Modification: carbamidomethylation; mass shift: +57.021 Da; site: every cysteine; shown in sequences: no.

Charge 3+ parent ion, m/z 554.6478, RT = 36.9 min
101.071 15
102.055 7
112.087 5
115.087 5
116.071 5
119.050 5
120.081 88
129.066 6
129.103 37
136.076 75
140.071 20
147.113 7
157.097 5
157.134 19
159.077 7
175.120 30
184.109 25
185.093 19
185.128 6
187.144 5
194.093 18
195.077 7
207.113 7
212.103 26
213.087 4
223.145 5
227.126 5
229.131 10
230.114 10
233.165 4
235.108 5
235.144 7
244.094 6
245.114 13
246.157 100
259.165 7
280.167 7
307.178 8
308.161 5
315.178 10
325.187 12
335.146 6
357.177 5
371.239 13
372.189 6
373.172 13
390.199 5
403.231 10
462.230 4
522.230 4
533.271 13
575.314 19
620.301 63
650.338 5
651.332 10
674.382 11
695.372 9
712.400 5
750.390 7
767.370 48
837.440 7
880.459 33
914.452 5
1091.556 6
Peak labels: 147.113 [y1] | 390.199 [y3] | 575.314 [y5] | 674.382 [y6] | 837.440 [y7] | 372.189 [b3] | 712.400 [b6] | 129.103 [y1-H2O] | 245.114 [y2-NH3] | 373.172 [y3-NH3] | 695.372 [b6-NH3] | 101.071 [Q immonium] | 102.055 [E immonium] | 136.076 [Y immonium]
Best hit: KNELLNIYVGKQDK, probability 99%
PTMs: none
Elemental formula: C74H124N20O23
Monoisotopic mass: 1660.9148 Da
Cleavages seen: 7 of 13
Observed mass: 1660.922 Da
Residues the ladder does not order: K1-E3, L4-N6, G10-K11, Q12-D13
Another precursor seems to contribute: QTLFSATDAR, charge 2, m/z 555.29; its peaks: 175.120 [y1] | 230.114 [b2] | 246.157 [y2] | 462.230 [y4] | 533.271 [y5] | 620.301 [y6] | 767.370 [y7] | 880.459 [y8]

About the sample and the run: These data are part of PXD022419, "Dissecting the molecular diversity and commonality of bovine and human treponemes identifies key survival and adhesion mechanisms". Sample conditions: material: cell pellet. Proteins were subjected to digestion with trypsin. The instrument used was Q Exactive.